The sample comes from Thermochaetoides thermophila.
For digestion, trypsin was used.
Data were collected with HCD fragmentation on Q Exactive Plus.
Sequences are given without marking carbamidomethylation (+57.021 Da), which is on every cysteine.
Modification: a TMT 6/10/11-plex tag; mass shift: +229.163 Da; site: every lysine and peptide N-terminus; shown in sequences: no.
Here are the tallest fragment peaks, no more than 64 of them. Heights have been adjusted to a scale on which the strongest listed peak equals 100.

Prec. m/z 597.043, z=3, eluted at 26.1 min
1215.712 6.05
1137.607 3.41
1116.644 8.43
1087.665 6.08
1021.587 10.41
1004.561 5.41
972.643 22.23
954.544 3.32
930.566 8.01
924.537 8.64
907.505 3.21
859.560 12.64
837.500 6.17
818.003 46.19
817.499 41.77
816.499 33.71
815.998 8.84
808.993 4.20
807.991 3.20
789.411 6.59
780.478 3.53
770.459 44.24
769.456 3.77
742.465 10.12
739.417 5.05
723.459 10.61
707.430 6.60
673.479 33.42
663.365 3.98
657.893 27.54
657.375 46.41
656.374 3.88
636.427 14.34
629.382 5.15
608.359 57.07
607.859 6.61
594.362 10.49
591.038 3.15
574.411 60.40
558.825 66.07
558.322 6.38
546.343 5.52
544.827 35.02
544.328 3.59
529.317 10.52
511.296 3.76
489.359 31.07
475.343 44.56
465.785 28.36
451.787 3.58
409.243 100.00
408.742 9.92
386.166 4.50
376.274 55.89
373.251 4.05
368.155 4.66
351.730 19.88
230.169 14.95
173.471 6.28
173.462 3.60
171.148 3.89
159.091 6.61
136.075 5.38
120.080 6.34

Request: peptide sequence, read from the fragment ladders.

The precursor at m/z 597.043, charge 3+, has a neutral mass of 1788.107 Da.

In the y series, reading runs from the C-terminus and begins at water plus a proton (19.018):
y1 376.274: +357.256 = K(+229.16)
y2 475.343: +99.069 = V
y3 574.411: +99.068 = V
y4 673.479: +99.068 = V
y5 859.560: +186.081 = W
y6 972.643: +113.083 = L/I
y7 1087.665: +115.022 = D
Beyond the last y ion, up to the whole peptide (MH+): 701.45 = a mass that would fit D + K(+229.16), after taking off the terminal +229.16

b-ion ladder, read starting at the N-terminus, from a single proton (1.007):
b 930.566: +929.559 = residues left unassigned
b 1116.644: +186.078 = W
b 1215.712: +99.068 = V
Remaining mass between the last b ion and MH+ - H2O: 555.39 = residues left unassigned

Result: (701.45 Da)DLWVVVK, incomplete where a mass is shown. L is written for L/I.

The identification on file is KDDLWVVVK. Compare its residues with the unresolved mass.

(+229.16)-K(+229.16)D accounts for the 701.45 gap (calc. 701.448).
Peptide mass: 1788.112 Da (calculated).

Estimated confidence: 99%
Ion assignments: 376.274: y1 | 475.343: y2 | 574.411: y3 | 673.479: y4 | 859.560: y5 | 972.643: y6 | 1087.665: y7 | 351.730: b2^2 | 409.243: b3^2 | 930.566: b4 | 465.785: b4^2 | 1116.644: b5 | 558.825: b5^2 | 1215.712: b6 | 608.359: b6^2 | 657.893: b7^2 | 707.430: b8^2 | 591.038: precursor-18^3 | 159.091: imm(W) | 230.169: intact tag
Probable second peptide in the scan: LGEQLPSNSFIK/3 at m/z 597.68, with 489.359: y2 | 529.317: b3 | 636.427: y3 | 657.375: b4 | 723.459: y4 | 770.459: b5 | 837.500: y5 | 924.537: y6 | 954.544: b7 | 1021.587: y7